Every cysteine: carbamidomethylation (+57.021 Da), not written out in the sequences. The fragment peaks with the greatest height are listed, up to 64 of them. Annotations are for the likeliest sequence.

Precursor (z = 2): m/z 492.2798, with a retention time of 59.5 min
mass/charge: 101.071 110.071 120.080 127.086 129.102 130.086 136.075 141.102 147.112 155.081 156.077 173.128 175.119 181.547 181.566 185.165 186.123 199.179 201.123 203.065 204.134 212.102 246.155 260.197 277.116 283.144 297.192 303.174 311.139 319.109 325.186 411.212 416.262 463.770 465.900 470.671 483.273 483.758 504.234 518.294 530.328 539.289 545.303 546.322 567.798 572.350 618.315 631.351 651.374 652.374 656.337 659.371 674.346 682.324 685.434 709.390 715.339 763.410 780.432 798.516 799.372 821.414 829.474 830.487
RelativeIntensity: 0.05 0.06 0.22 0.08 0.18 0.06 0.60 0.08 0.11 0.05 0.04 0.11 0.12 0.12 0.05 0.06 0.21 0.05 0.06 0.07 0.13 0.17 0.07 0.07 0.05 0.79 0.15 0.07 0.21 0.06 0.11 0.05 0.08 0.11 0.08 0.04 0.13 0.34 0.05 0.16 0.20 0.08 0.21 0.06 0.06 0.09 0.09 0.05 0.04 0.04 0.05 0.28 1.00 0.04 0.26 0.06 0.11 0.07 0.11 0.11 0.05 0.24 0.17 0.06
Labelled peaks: 147.112: y1+ +K, 204.134: y2+ +G, 530.328: y6+, 659.371: y7+ +E, 829.474: y9+ +GL, 463.770: y10++ +P, 155.081: b2+ +GP, 212.102: b3+ +G, 325.186: b4+ +L, 129.102: y1-H2O+, 130.086: y1-NH3+, 186.123: y2-H2O+, 127.086: a2+, 297.192: a4+, 483.273: prec-H2O++
Top candidate: GPGLEGGIVGK [likely]; or GPGLEGGLVGK [unlikely]
The I/L forms fit the peaks equally well.
Precursor neutral mass: 982.545 Da

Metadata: The sample material stems from Mus musculus. Immortalized mouse bone-marrow-derived macrophages were stimulated with hexa-acylated Kdo2-lipid A or tetra-acylated lipid IVa extracellularly, by transfection, or by Pam3CSK4 priming followed by transfection (non-canonical inflammasome stimulation), and profiled by label-free proteomics. These runs are a pilot comparing acyloxyacyl hydrolase (AOAH) knockout and wild-type macrophages under double stimulation with Kdo2-lipid A. Peptides were produced with trypsin as the protease. The instrument in this experiment was LTQ Orbitrap Elite; ions were fragmented by HCD.